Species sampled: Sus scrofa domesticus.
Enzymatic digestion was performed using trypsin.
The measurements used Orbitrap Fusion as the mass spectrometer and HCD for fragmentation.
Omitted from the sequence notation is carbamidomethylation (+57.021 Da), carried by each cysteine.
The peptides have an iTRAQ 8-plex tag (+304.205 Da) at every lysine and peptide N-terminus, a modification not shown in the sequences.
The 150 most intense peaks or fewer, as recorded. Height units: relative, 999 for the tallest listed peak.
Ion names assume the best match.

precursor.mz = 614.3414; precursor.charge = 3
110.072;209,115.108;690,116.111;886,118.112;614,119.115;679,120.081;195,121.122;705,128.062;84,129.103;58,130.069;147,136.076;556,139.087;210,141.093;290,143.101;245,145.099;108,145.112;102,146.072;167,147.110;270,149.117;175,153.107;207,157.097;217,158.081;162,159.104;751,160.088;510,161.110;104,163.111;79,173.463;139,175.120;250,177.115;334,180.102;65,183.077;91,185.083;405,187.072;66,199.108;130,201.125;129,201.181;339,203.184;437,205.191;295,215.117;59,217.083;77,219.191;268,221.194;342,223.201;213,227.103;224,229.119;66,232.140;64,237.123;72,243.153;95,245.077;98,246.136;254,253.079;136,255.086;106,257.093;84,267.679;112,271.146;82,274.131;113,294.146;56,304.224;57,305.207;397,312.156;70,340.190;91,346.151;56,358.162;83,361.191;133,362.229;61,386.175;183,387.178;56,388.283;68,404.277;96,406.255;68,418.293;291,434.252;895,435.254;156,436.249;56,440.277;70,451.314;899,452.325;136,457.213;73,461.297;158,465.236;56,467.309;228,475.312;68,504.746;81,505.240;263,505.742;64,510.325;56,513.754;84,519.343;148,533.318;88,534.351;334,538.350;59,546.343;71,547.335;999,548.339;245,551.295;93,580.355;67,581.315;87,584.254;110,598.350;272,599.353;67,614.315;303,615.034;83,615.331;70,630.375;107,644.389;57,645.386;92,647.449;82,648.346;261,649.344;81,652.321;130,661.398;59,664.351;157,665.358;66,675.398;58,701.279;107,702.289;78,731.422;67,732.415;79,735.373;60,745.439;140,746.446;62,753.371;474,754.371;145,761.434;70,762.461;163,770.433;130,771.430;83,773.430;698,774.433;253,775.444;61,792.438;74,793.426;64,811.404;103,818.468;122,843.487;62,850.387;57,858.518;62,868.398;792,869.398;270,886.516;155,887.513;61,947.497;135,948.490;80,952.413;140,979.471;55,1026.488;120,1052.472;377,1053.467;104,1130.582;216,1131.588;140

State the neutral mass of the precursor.
A neutral mass of 1840.002 Da follows from (m/z − 1.00728) × 3.

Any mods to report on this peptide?
Yes. The peptide carries the following: oxidation on M9.

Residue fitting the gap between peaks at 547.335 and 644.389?
Observed 97.054, residue mass 97.053, matched to proline (P).

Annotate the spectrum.
451.314 y(1); 598.350 y(2); 434.252 b(1); 547.335 b(2); 644.389 b(3); 773.430 b(4); 886.516 b(5); 1130.582 b(7); 534.351 y(2)-CH4SO; 762.461 y(4)-CH4SO; 406.255 a(1); 519.343 a(2); 745.439 a(4); 858.518 a(5); 358.162 LED internal; 584.254 PELED internal; 115.108 tag reporter; 116.111 tag reporter; 118.112 tag reporter; 119.115 tag reporter; 121.122 tag reporter; 435.254 b(1) 13C; 548.339 b(2) 13C; 599.353 y(2) 13C; 746.446 a(4) 13C; 774.433 b(4) 13C; 887.513 b(5) 13C; 1131.588 b(7) 13C

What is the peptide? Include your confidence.
  ELPELEDLM(ox)K 99%

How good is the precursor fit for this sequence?
Against the calculated m/z of 614.3444, the error is -4.9 ppm.

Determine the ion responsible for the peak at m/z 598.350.
The peak at m/z 598.350 comes from y(2), that is, the last 2 residues (MK), charge 1+.

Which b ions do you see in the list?
b1, b2, b3, b4, b5 and b7.

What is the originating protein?
Glyoxalase domain-containing protein 4 (A0A480YQJ2), residues 231 to 240 (not unique: other genes encoding it, 5).